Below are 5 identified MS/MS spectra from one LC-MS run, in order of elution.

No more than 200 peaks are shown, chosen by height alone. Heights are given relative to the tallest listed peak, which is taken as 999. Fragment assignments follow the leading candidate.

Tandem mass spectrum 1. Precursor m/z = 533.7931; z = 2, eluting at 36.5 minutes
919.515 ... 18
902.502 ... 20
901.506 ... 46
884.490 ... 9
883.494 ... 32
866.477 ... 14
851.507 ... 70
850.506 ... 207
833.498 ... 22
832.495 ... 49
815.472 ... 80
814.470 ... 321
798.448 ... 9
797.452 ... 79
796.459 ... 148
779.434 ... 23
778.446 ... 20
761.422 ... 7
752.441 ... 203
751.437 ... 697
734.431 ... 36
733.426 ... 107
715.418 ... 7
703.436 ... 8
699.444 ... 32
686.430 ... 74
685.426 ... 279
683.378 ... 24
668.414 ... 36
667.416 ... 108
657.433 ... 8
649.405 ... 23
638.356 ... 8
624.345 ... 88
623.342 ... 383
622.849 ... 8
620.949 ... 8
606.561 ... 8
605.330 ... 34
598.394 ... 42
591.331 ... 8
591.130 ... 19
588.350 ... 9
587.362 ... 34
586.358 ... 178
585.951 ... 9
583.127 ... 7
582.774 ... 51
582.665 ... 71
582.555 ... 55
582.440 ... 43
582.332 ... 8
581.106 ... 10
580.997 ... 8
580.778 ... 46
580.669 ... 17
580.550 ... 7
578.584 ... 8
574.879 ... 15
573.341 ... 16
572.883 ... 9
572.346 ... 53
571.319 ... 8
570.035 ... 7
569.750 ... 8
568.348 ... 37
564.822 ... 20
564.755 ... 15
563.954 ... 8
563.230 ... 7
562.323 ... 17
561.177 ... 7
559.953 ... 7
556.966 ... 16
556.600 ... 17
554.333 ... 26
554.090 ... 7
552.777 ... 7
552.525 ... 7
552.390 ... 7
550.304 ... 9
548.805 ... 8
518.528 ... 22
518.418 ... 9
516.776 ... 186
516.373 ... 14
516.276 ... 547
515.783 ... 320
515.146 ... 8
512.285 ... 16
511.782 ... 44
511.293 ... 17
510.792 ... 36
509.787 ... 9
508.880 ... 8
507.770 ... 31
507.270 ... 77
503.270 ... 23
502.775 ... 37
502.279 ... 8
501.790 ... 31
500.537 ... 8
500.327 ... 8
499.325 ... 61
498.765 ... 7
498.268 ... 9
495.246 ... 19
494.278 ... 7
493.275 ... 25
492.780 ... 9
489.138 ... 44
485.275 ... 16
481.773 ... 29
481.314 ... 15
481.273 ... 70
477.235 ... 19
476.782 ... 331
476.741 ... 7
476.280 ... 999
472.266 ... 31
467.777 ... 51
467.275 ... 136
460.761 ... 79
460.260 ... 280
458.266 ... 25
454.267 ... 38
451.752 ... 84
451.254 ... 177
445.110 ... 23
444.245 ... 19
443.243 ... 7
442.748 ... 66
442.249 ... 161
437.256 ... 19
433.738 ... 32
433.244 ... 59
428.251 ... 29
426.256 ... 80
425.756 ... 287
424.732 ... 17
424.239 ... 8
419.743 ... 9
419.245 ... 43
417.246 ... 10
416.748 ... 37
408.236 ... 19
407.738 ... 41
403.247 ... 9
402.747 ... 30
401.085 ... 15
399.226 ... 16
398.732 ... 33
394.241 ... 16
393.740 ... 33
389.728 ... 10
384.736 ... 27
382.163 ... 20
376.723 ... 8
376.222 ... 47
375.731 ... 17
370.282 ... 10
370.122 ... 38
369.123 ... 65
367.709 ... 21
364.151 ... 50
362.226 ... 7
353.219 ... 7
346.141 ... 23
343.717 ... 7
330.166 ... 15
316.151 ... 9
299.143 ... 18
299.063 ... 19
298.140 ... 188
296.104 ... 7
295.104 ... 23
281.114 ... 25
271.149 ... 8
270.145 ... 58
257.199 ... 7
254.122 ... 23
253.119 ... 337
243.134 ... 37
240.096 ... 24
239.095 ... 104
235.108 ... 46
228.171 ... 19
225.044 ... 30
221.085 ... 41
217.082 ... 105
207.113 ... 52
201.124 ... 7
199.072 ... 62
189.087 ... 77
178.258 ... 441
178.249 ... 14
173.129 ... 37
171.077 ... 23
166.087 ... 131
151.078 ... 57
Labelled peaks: 166.09 [y1], 173.13 [int TV-CO], 189.09 [a2], 199.07 [b2-H2O], 201.12 [int TV], 217.08 [b2], 228.17 [int VK], 235.11 [y2-H2O], 243.13 [int IE], 253.12 [y2], 254.12 [y2 isotope], 257.20 [int KK], 298.14 [b3-H2O], 299.14 [b3-H2O isotope], 316.15 [b3], 330.17 [int IES], 364.15 [y3-H2O], 367.71 [y6-NH3++], 370.28 [int KKI], 376.22 [y6++], 376.72 [y6++ isotope], 382.16 [y3], 398.73 [b7-H2O++], 399.23 [b7-NH3++], 407.74 [b7++], 408.24 [b7++ isotope], 416.75 [y7-H2O++], 417.25 [y7-H2O++ isotope], 425.76 [y7++], 426.26 [y7++ isotope], 442.25 [b8-H2O++], 442.75 [b8-H2O++ isotope], 444.25 [b4], 451.25 [b8++], 451.75 [b8++ isotope], 467.28 [y8-H2O++], 467.78 [y8-H2O++ isotope], 476.28 [y8++], 476.78 [y8++ isotope], 477.24 [y4-H2O], 495.25 [y4], 499.33 [int KKIE], 500.33 [int KKIE isotope], 554.33 [b5-H2O], 572.35 [b5], 605.33 [y5-H2O], 623.34 [y5], 624.35 [y5 isotope], 657.43 [a6], 667.42 [b6-H2O], 668.41 [b6-H2O isotope], 685.43 [b6], 686.43 [b6 isotope], 733.43 [y6-H2O], 734.43 [y6-H2O isotope], 751.44 [y6], 752.44 [y6 isotope], 796.46 [b7-H2O], 814.47 [b7], 815.47 [b7 isotope], 832.50 [y7-H2O], 833.50 [y7-H2O isotope], 850.51 [y7], 851.51 [y7 isotope], 883.49 [b8-H2O], 884.49 [b8-H2O isotope], 901.51 [b8], 902.50 [b8 isotope]
Match: DTVKKIESF
Certainty: confident

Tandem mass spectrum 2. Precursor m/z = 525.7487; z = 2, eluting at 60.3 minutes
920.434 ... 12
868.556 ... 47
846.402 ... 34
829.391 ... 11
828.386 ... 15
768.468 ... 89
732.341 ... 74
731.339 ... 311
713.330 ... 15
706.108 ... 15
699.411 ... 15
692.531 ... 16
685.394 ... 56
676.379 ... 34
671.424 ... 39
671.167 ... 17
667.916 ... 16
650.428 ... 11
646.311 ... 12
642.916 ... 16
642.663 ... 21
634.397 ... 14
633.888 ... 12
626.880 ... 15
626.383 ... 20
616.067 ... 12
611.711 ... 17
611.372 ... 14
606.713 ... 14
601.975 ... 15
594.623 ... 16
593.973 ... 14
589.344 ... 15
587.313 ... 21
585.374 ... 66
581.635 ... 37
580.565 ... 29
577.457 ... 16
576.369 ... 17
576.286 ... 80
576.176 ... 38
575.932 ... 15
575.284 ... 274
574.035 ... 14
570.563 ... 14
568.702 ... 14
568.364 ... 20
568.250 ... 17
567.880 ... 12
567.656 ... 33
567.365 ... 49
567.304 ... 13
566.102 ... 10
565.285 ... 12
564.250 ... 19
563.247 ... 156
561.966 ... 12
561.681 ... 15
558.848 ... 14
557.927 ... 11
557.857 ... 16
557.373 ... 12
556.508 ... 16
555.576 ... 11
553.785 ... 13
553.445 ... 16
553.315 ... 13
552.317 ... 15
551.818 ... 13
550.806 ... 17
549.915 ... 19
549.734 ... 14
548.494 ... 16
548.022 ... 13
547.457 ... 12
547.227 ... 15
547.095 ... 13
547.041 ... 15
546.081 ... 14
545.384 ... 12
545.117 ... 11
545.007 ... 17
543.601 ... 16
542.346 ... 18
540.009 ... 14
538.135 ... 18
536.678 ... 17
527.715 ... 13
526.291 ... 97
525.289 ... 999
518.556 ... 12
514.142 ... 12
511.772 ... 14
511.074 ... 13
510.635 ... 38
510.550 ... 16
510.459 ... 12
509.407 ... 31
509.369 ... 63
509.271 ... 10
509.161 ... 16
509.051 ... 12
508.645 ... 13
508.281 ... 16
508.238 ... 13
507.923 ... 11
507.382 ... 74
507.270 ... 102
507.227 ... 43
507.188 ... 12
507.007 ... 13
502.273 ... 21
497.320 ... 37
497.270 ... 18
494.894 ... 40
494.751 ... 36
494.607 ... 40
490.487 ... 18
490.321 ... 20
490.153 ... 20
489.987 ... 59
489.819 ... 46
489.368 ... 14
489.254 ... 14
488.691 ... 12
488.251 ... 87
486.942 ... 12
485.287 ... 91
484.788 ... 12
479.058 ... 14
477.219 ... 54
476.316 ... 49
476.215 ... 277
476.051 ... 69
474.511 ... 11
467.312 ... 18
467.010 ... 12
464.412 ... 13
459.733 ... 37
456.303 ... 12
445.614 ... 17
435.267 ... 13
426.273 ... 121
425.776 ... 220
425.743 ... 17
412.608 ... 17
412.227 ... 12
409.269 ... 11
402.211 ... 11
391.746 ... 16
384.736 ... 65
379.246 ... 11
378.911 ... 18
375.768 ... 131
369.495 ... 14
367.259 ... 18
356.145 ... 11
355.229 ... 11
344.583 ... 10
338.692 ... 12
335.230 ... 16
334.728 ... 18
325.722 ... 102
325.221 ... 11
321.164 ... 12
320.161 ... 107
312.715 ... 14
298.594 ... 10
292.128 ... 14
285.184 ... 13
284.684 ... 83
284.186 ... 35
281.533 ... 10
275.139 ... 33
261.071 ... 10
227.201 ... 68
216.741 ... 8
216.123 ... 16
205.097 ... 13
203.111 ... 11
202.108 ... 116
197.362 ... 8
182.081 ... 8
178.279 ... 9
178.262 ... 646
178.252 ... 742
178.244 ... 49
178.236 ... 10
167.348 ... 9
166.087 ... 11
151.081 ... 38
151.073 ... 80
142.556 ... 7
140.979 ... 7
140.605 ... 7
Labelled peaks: 205.10 [y1], 292.13 [y2], 320.16 [b3], 321.16 [b3 isotope], 476.22 [y4], 477.22 [y4 isotope], 488.25 [b5], 489.25 [b5 isotope], 563.25 [y5], 564.25 [y5 isotope], 575.28 [b6], 576.29 [b6 isotope], 713.33 [y7-H2O], 731.34 [y7], 732.34 [y7 isotope], 828.39 [b9-H2O], 829.39 [b9-H2O isotope], 846.40 [b9]
Match: GVYPASPSSW
Certainty: fairly confident

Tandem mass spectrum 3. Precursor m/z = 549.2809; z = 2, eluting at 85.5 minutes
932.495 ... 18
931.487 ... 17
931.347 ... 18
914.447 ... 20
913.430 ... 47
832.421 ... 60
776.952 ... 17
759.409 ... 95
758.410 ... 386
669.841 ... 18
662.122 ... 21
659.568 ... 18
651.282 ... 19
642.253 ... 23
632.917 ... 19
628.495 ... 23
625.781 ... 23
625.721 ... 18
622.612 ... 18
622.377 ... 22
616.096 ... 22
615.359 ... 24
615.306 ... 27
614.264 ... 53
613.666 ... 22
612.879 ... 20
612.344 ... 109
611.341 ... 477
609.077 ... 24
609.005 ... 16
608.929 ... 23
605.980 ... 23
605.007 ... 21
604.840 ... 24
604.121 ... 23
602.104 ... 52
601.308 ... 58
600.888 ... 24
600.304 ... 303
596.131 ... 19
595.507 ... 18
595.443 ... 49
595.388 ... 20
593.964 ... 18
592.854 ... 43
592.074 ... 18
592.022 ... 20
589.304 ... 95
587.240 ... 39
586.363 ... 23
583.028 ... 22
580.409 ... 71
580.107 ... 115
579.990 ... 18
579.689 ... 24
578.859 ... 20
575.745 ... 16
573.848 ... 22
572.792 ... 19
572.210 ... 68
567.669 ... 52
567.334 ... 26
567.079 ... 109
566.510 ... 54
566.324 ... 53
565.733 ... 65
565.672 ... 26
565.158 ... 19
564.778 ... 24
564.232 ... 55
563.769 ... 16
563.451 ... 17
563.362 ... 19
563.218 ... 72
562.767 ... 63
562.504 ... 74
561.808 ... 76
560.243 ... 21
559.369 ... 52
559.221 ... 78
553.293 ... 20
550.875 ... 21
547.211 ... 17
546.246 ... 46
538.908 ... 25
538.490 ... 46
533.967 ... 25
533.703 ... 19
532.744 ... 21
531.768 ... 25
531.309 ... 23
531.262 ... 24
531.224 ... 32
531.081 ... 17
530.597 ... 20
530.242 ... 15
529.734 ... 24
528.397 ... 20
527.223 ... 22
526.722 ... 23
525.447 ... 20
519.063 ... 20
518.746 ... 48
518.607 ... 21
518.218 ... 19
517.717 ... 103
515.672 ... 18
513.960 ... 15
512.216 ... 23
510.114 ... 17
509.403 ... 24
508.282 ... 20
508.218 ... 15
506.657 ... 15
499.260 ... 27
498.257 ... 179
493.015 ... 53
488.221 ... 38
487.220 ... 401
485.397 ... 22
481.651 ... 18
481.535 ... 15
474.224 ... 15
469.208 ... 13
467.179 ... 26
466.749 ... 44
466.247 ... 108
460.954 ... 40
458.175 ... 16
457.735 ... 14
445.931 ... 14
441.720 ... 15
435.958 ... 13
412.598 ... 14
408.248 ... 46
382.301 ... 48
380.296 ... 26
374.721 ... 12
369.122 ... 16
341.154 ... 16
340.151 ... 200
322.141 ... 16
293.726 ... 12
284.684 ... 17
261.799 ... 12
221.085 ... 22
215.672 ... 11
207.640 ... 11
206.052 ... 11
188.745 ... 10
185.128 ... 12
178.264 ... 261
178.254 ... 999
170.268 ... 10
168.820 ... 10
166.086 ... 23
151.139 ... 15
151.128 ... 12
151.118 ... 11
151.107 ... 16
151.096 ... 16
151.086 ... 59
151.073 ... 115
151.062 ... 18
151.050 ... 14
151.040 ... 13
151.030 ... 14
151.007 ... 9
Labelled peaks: 166.09 [y1], 185.13 [b2], 322.14 [y3-H2O], 340.15 [y3], 341.15 [y3 isotope], 469.21 [y4-H2O], 487.22 [y4], 488.22 [y4 isotope], 498.26 [b5], 499.26 [b5 isotope], 600.30 [y5], 601.31 [y5 isotope], 611.34 [b6], 612.34 [b6 isotope], 758.41 [b7], 759.41 [b7 isotope], 913.43 [y8]
Match: AIPSELFSSF
Certainty: confident

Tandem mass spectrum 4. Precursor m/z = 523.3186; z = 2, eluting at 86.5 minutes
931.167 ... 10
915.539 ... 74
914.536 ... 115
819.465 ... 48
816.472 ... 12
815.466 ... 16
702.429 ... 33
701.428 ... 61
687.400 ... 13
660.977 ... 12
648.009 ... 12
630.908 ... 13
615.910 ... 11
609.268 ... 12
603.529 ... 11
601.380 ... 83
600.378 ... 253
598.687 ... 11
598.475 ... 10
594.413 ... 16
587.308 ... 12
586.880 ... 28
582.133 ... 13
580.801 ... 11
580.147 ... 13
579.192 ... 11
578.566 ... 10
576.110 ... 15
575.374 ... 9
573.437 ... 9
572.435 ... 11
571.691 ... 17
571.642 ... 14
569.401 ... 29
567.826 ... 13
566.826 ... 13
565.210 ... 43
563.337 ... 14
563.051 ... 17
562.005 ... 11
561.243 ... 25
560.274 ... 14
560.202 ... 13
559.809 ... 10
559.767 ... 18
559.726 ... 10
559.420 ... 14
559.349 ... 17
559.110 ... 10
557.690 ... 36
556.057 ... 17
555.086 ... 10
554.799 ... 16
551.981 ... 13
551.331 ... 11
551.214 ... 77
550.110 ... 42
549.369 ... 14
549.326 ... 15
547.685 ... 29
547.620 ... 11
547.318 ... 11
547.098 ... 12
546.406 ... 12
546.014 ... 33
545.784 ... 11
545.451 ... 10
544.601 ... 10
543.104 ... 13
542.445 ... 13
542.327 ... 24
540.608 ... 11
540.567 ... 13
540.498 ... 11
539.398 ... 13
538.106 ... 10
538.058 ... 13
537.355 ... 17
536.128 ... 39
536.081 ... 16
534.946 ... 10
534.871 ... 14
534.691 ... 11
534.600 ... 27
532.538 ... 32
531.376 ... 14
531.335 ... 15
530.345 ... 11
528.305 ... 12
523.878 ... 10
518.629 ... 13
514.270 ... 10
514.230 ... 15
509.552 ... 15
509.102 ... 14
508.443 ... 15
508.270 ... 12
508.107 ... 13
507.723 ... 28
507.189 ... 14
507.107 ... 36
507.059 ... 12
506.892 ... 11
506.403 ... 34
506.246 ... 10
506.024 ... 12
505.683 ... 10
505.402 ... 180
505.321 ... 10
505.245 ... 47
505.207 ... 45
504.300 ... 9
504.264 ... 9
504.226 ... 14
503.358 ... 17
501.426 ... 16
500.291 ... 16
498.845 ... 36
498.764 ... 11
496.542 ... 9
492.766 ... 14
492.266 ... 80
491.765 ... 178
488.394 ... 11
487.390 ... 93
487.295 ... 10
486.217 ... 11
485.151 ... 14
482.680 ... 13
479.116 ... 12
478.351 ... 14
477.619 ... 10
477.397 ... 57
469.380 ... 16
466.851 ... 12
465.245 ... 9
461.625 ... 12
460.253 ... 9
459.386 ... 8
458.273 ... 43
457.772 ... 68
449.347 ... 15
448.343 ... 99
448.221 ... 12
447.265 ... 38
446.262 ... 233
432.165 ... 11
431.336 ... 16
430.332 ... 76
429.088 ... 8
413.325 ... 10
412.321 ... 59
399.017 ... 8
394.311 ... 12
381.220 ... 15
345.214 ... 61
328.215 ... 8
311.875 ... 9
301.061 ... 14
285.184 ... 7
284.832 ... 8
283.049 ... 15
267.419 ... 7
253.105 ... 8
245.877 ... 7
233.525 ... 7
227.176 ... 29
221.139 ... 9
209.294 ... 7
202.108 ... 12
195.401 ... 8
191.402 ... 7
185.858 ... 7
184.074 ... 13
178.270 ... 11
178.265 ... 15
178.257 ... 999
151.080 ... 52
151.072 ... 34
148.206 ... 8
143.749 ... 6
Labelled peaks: 227.18 [b2], 345.21 [y3], 446.26 [y4], 447.27 [y4 isotope], 487.30 [b4], 559.35 [y5], 600.38 [b5], 601.38 [b5 isotope], 701.43 [b6], 702.43 [b6 isotope], 815.47 [b7], 816.47 [b7 isotope], 819.47 [y7], 914.54 [b8], 915.54 [b8 isotope]
Match: IIPYITNVL
Certainty: confident

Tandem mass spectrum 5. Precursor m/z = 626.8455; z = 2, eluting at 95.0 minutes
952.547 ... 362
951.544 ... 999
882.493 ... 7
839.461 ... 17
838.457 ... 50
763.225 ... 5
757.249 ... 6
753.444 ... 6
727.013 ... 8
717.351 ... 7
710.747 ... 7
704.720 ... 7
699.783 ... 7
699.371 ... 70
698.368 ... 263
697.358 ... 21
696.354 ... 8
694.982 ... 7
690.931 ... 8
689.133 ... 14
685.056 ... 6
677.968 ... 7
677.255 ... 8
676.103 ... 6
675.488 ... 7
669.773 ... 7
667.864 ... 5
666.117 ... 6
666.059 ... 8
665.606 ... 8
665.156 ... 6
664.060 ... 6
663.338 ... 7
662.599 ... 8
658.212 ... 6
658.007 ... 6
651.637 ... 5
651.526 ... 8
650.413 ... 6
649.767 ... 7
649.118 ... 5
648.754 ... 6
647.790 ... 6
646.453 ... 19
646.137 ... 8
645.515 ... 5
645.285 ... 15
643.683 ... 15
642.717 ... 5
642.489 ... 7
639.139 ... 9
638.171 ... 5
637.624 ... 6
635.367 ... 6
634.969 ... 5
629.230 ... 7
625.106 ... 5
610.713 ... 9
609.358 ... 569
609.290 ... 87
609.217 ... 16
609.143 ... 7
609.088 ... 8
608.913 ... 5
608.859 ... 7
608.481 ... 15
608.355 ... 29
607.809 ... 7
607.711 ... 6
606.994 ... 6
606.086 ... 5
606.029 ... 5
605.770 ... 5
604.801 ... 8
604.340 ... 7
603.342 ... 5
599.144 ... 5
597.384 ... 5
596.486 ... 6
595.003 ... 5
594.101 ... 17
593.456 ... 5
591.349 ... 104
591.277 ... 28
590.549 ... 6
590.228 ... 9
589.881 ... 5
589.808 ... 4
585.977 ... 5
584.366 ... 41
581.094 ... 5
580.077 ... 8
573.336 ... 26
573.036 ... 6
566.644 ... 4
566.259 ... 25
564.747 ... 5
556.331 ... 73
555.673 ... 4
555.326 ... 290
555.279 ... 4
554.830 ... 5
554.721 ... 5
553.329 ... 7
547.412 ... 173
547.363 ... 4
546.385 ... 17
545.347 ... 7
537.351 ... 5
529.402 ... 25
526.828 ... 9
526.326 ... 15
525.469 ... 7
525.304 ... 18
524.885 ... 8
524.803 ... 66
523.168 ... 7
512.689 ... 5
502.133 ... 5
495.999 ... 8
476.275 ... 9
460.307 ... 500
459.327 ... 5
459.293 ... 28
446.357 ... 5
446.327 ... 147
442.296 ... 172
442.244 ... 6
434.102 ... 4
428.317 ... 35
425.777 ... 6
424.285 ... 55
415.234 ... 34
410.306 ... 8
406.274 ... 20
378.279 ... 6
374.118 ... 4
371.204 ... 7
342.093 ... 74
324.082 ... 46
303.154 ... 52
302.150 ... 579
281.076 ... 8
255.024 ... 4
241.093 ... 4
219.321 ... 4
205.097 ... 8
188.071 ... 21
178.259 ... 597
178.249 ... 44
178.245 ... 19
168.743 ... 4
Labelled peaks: 205.10 [y1], 302.15 [y2], 303.15 [y2 isotope], 371.20 [b3], 415.23 [y3], 442.24 [b4], 476.28 [b8++], 524.80 [b9++], 525.30 [b9++ isotope], 555.33 [b5], 556.33 [b5 isotope], 698.37 [y5], 699.37 [y5 isotope], 838.46 [b7], 839.46 [b7 isotope], 882.49 [y7], 951.54 [b8], 952.55 [b8 isotope]
Match: DVRALPWLPW
Certainty: fairly confident

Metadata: The sample material stems from Homo sapiens. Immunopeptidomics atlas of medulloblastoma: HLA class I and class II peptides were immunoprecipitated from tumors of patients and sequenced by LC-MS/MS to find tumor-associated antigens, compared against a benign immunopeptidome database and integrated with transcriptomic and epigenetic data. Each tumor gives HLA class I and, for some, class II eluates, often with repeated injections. Digestion: none; peptides measured without protease treatment. Acquisition details: instrument Orbitrap Fusion Lumos, fragmentation CID.